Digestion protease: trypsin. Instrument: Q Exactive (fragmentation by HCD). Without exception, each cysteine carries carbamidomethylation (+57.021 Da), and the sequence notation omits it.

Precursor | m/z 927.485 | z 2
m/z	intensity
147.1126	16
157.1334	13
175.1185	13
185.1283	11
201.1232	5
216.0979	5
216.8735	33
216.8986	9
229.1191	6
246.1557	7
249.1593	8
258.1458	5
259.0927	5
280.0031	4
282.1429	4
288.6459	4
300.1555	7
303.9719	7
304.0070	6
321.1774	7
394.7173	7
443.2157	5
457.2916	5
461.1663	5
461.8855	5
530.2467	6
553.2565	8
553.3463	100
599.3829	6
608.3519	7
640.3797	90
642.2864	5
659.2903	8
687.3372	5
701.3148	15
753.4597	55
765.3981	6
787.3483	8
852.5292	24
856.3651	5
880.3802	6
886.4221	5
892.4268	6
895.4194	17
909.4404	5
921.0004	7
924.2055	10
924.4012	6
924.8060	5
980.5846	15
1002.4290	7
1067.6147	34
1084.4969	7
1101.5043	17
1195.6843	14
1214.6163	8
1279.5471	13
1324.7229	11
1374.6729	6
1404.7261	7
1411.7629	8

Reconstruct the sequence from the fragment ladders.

The precursor m/z of 927.485 at charge 2+ translates to a neutral mass of 1852.955 Da.

Series: y; read from: C-terminus; start: water plus a proton (19.018):
y1 175.1185: +156.1007 = R
y2 246.1557: +71.0372 = A
y ion 553.3463: +307.1906 = a stretch of undetermined residues
y ion 640.3797: +87.0334 = S
y ion 753.4597: +113.0800 = L/I
y ion 852.5292: +99.0695 = V
y ion 980.5846: +128.0554 = Q
y ion 1067.6147: +87.0301 = S
y ion 1195.6843: +128.0696 = Q
y ion 1324.7229: +129.0386 = E
y ion 1411.7629: +87.0400 = S
Mass difference, last y ion to MH+: 442.20 = a stretch of undetermined residues

Take a proton (1.007) as the start and read the b series from the N-terminus:
b2 185.1283: +184.1210 = possibly A + L/I
b4 443.2157: +258.0874 = perhaps E + E
b5 530.2467: +87.0310 = S
b6 659.2903: +129.0436 = E
b7 787.3483: +128.0580 = Q
b9 1002.4290: +215.0807 = possibly N + T, or Q + S
b10 1101.5043: +99.0753 = V

So far the sequence reads [184.1210 Da][258.0874 Da]SEQSQVLS[307.1906 Da]AR, with masses in place of the unread parts. I and L are not distinguished.

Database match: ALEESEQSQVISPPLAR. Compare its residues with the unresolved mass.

Gap 184.1210 -> AL (184.121)
Gap 258.0874 -> EE (258.085)
Gap 307.1906 -> PPL (307.190)
Calculated mass 1852.953 Da; observed 1852.955 Da.

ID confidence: 0.99
Interpreted peaks: 157.1334 (a2), 175.1185 (y1), 185.1283 (b2), 201.1232 (int. IS), 216.0979 (int. QS), 246.1557 (y2), 259.0927 (int. EE), 282.1429 (int. SPP), 443.2157 (b4), 530.2467 (b5), 553.3463 (y5), 640.3797 (y6), 659.2903 (b6), 753.4597 (y7), 787.3483 (b7), 852.5292 (y8), 856.3651 (b8-H2O), 980.5846 (y9), 1002.4290 (b9), 1067.6147 (y10), 1084.4969 (b10-NH3), 1101.5043 (b10), 1195.6843 (y11), 1324.7229 (y12), 1411.7629 (y13)